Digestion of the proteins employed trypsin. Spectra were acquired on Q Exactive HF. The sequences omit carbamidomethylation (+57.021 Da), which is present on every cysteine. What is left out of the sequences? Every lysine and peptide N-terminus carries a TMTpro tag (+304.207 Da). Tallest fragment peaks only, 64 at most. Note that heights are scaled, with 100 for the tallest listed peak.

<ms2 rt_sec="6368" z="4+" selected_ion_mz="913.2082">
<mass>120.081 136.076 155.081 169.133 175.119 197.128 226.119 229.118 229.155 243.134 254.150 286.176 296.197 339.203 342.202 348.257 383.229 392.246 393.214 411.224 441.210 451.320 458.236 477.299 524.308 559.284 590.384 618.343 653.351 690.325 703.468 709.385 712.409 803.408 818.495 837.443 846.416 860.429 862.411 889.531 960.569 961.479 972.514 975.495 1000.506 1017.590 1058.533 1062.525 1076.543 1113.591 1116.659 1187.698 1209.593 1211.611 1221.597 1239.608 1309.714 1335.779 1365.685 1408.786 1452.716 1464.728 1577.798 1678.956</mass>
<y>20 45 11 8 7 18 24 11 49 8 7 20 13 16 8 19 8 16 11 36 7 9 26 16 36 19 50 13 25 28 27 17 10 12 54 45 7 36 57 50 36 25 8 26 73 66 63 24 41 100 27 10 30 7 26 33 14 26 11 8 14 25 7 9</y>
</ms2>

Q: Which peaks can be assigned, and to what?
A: immonium F (120.081), immonium Y (136.076), y_1 (175.119), PQL internal (339.203), b_1 (392.246), y_4-NH3 (441.210), y_4 (458.236), y_5 (559.284), b_3 (618.343), y_6 (690.325), y_7 (803.408), y_8 (860.429), b_5 (862.411), y_9 (961.479), b_6 (975.495), b_7-H2O (1058.533), y_10 (1062.525), b_7 (1076.543), y_11 (1209.593), a_8 (1211.611), b_8-H2O (1221.597), b_8 (1239.608), y_13 (1365.685), y_14 (1452.716), b_10 (1464.728), b_11 (1577.798)

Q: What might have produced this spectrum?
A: SPEDELTYPQLFTAGMLSGVFTTGIMTPGER
Reliability: 0.99

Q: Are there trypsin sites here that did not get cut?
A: It has none.

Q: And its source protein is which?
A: Mitochondrial carnitine/acylcarnitine carrier protein (Slc25a20, P97521), residues 103 to 133.

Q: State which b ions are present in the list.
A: b1, b3, b5, b6, b7, b8, b10 and b11.

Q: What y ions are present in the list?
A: y1, y4, y5, y6, y7, y8, y9, y10, y11, y13 and y14.